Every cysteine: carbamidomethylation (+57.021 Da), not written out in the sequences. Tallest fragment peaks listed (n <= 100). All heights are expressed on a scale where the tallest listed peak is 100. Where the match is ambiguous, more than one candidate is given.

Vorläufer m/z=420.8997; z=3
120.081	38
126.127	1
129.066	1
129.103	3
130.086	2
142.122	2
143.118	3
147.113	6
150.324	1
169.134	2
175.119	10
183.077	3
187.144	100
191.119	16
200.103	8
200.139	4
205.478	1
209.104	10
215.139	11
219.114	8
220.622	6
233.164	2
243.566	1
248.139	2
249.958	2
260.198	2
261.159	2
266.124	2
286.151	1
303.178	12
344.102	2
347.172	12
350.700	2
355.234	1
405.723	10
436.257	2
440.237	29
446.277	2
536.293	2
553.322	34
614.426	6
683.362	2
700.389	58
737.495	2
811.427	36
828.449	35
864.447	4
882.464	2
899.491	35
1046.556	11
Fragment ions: 175.119 is y1; 303.178 is y2; 440.237 is y3; 220.622 is y3²⁺; 553.322 is y4; 700.389 is y5; 350.700 is y5²⁺; 828.449 is y6; 899.491 is y7; 1046.556 is y8; 215.139 is b2; 286.151 is y2-NH3; 536.293 is y4-NH3; 683.362 is y5-NH3; 811.427 is y6-NH3; 882.464 is y7-NH3; 187.144 is a2; 191.119 is FA-CO internal; 200.103 is AQ internal; 219.114 is FA internal; 233.164 is LF-CO internal; 261.159 is LF internal; 266.124 is HQ internal; 347.172 is FAQ internal; 120.081 is Imm-F
Best hit: TLFAQFLHQR
Probability correct: 0.99
Formula: C59H89N17O14
Bond coverage: 8 of 9
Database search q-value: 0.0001
Residues whose order the peaks leave open: T1-L2

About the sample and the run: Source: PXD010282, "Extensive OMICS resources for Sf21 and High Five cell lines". Species in the dataset: Spodoptera frugiperda and Trichoplusia ni. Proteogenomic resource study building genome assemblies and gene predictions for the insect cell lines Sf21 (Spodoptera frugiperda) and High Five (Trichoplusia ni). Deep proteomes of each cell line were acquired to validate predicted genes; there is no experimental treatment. Sample details: strain: High Five; material: cells; extract: tryptic peptides, high pH reversed-phase prefractionated; method: MaxQuant Andromeda peak list, HCD FTMS. Proteins were proteolysed with trypsin. The peak lists were processed by MaxQuant, which moves fragments of known charge to their 1+ m/z.